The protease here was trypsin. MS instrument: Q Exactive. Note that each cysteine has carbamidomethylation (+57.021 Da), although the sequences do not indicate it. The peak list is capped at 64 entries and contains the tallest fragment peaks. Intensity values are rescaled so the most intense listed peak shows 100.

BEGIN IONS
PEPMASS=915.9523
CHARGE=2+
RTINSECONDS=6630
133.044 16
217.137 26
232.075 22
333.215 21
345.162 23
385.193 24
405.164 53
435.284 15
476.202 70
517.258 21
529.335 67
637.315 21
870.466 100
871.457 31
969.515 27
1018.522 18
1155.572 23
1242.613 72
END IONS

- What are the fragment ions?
  333.215: y3, 529.335: y5, 870.466: y8, 969.515: y9, 1155.572: y11, 1242.613: y12, 405.164: b3, 476.202: b4, 217.137: a2, 232.075: internal CA, 345.162: internal ICA, 133.044: immonium C(cam)

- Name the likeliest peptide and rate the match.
  MICAISGEVPDEPVVSK - high, 99%

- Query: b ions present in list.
  b3 and b4.

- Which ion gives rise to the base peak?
  At m/z 870.466 the ion is y8, which denotes the last 8 residues (PDEPVVSK), charge 1+.

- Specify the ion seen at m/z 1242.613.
  m/z 1242.613 is identified as y12, representing the last 12 residues (SGEVPDEPVVSK), charge 1+.

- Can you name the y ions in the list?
  y3, y5, y8, y9, y11 and y12.